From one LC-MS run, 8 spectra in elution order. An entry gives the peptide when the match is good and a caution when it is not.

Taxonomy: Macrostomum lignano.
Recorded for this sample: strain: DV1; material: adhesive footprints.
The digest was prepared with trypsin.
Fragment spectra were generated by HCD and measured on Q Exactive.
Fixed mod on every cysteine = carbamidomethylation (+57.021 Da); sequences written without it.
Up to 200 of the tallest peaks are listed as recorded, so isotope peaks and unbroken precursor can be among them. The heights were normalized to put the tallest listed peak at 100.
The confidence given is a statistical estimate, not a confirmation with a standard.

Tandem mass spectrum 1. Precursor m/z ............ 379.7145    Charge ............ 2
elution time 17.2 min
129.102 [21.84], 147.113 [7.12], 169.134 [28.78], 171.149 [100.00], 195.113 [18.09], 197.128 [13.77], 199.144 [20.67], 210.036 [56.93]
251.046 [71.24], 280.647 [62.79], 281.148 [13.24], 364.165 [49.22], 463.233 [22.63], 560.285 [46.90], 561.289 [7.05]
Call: VVPVGCK (high)
Peak identities: 129.10 -> y1-H2O+, 147.11 -> y1+, 169.13 -> internal VP-CO, 171.15 -> a2+, 197.13 -> internal VP, 199.14 -> b2+, 280.65 -> y5++, 281.15 -> y5++ isotope, 364.17 -> y3+, 463.23 -> y4+, 560.29 -> y5+, 561.29 -> y5+ isotope

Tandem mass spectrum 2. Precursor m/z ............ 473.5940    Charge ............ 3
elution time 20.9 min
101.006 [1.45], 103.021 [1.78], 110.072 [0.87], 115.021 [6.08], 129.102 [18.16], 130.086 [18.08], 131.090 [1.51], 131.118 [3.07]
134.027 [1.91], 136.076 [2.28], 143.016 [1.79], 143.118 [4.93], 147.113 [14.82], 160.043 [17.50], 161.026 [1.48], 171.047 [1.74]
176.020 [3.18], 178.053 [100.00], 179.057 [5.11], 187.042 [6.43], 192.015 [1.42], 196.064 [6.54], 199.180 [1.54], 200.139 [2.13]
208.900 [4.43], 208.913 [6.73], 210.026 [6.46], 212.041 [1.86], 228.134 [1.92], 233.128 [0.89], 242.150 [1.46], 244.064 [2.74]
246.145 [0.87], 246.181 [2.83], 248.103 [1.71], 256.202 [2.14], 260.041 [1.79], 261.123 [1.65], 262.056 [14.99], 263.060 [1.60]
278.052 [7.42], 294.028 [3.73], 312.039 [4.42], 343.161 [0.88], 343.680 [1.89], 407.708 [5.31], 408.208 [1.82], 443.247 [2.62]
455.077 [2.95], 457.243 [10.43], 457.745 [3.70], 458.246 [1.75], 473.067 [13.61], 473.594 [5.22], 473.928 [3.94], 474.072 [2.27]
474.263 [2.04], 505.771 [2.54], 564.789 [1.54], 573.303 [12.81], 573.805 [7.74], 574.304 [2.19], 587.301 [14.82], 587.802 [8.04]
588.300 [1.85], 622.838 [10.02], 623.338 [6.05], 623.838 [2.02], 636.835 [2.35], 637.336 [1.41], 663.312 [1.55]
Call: RNVCRQVPYVK (high)
Peak identities: 129.10 -> y1-H2O+, 130.09 -> y1-NH3+, 131.09 -> y1-NH3+ isotope, 136.08 -> imm. Y, 147.11 -> y1+, 246.18 -> y2+, 343.68 -> b5++, 407.71 -> b6++, 408.21 -> b6++ isotope, 457.24 -> b7++, 457.75 -> b7++ isotope, 458.25 -> b7++ 2nd isotope, 473.59 -> prec+++, 473.93 -> prec+++ isotope, 474.26 -> prec+++ 2nd isotope, 505.77 -> b8++, 587.30 -> b9++, 587.80 -> b9++ isotope, 588.30 -> b9++ 2nd isotope, 636.84 -> b10++, 637.34 -> b10++ isotope

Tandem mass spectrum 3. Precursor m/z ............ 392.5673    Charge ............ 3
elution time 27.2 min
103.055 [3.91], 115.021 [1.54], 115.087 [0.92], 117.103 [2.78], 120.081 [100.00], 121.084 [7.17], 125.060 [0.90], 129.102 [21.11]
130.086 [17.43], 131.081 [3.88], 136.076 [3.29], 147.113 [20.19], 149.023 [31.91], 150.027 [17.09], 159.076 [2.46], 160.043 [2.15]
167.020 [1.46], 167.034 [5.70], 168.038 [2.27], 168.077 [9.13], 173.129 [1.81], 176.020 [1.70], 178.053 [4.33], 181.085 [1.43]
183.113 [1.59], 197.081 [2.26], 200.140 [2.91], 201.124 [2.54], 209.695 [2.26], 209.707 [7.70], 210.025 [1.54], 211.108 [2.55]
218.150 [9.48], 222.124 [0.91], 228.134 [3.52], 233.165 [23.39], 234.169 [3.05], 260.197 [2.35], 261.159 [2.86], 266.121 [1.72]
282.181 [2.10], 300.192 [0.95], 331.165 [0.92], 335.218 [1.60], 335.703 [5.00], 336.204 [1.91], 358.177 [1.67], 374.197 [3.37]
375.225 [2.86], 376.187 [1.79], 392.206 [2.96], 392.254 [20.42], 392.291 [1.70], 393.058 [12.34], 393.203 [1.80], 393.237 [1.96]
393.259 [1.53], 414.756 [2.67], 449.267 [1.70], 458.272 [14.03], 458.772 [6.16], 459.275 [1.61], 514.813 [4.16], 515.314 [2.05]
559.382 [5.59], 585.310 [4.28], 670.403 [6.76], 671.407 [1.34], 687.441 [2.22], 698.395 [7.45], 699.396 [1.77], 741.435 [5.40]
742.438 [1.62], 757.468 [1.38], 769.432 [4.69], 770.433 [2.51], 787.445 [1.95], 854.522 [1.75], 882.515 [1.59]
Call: FLSAVRNGLAK (high)
Peak identities: 120.08 -> imm. F, 121.08 -> imm. F isotope, 129.10 -> y1-H2O+, 130.09 -> y1-NH3+, 131.08 -> internal SA-CO, 147.11 -> y1+, 159.08 -> internal SA, 200.14 -> y2-H2O+, 201.12 -> y2-NH3+, 218.15 -> y2+, 233.17 -> a2+, 234.17 -> a2+ isotope, 261.16 -> b2+, 414.76 -> y8++, 449.27 -> y9-H2O++, 458.27 -> y9++, 458.77 -> y9++ isotope, 459.28 -> y9++ 2nd isotope, 514.81 -> y10++, 515.31 -> y10++ isotope, 757.47 -> y7+

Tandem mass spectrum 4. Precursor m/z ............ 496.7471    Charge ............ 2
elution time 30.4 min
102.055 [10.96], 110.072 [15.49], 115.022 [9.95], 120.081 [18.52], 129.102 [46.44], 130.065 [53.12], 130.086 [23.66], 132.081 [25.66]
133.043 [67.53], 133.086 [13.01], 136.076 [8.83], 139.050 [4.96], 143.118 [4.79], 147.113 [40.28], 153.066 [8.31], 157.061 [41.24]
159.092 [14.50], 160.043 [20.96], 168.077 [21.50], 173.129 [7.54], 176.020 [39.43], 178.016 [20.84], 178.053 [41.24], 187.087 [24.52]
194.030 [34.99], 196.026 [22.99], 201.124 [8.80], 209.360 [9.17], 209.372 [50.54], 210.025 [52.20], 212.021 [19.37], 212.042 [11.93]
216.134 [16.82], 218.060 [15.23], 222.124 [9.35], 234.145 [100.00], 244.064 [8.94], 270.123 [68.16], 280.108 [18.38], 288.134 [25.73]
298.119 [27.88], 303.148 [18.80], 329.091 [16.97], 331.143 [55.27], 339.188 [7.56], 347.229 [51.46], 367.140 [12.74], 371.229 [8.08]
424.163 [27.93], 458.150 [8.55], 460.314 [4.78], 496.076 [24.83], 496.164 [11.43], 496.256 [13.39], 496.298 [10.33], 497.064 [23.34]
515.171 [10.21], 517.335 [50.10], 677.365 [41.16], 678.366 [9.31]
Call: EWCGIISK (very high)
Peak identities: 102.06 -> a1+, 129.10 -> y1-H2O+, 130.09 -> y1-NH3+, 133.04 -> imm. C(cam), 147.11 -> y1+, 159.09 -> imm. W, 216.13 -> y2-H2O+, 234.15 -> y2+, 288.13 -> a2+, 298.12 -> b2-H2O+, 331.14 -> internal CGI, 339.19 -> y6++, 347.23 -> y3+, 371.23 -> internal GIIS, 458.15 -> b3-H2O+, 460.31 -> y4+, 515.17 -> b4-H2O+, 517.34 -> y5+, 677.37 -> y6+, 678.37 -> y6+ isotope

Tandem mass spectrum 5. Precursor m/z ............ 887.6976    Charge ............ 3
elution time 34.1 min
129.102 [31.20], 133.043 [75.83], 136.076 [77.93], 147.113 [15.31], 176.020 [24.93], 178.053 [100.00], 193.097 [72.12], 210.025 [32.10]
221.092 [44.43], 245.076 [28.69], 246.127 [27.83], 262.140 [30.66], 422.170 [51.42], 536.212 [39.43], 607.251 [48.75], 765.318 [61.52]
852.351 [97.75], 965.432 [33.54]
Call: GYIGDGINCQDVDECLSGTANCDK (high)
Peak identities: 129.10 -> y1-H2O+, 133.04 -> imm. C(cam), 136.08 -> imm. Y, 147.11 -> y1+, 193.10 -> a2+, 221.09 -> b2+, 245.08 -> internal DE, 262.14 -> y2+, 422.17 -> y3+, 536.21 -> y4+, 607.25 -> y5+, 765.32 -> y7+, 852.35 -> y8+, 965.43 -> y9+

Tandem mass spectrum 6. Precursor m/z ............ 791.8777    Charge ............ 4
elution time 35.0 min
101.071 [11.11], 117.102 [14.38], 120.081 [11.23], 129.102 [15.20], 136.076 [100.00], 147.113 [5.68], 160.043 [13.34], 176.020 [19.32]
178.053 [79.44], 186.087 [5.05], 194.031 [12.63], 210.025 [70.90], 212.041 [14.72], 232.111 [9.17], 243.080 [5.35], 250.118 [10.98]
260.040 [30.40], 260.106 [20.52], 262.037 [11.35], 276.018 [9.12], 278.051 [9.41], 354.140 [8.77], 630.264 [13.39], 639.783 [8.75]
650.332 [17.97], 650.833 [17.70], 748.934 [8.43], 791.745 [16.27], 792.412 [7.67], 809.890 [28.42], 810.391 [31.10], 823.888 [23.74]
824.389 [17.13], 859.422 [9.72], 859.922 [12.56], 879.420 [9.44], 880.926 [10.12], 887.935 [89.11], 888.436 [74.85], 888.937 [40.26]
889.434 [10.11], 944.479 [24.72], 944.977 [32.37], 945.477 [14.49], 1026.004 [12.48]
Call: VCQNQIDAANYIGVGFDGRGYYNAQSRK (high)
Peak identities: 101.07 -> imm. Q, 120.08 -> imm. F, 129.10 -> y1-H2O+, 136.08 -> imm. Y, 147.11 -> y1+, 186.09 -> internal AN, 232.11 -> a2+, 260.11 -> b2+, 630.26 -> b5+, 650.33 -> y11++, 650.83 -> y11++ isotope, 809.89 -> y14++, 810.39 -> y14++ isotope, 859.42 -> y15++, 859.92 -> y15++ isotope, 879.42 -> y16-NH3++, 887.94 -> y16++, 888.44 -> y16++ isotope, 888.94 -> y16++ 2nd isotope, 889.43 -> y16++ 3rd isotope, 944.48 -> y17++, 944.98 -> y17++ isotope, 945.48 -> y17++ 2nd isotope, 1026.00 -> y18++

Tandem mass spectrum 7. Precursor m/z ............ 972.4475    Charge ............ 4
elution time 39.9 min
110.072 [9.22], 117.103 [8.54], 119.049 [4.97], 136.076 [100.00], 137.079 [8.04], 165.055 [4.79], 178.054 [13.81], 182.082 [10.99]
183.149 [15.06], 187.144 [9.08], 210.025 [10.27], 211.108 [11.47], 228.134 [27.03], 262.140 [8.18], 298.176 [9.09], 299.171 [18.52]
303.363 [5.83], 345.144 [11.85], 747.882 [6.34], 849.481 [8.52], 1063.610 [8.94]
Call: none found

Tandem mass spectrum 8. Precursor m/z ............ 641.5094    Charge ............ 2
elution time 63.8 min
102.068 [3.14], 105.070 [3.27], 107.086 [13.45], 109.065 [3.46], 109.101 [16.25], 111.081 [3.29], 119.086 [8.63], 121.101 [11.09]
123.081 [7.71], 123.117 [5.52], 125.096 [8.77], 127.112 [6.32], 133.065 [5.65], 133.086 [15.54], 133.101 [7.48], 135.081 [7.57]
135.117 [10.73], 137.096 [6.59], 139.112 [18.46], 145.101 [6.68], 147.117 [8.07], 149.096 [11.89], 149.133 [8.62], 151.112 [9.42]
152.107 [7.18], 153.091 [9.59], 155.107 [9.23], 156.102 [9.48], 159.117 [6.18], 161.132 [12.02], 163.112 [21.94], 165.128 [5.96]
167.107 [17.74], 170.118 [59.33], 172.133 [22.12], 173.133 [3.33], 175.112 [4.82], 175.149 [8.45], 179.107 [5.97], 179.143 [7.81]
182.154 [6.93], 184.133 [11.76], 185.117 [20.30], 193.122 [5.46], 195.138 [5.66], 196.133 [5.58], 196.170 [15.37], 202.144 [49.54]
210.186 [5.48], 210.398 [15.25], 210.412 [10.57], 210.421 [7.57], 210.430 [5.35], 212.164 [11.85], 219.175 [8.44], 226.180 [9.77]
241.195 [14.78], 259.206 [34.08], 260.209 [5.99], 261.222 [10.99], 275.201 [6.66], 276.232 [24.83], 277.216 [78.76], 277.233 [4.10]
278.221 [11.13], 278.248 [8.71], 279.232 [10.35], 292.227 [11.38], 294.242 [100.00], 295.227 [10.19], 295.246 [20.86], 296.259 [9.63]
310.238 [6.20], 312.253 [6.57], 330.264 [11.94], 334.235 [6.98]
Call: unknown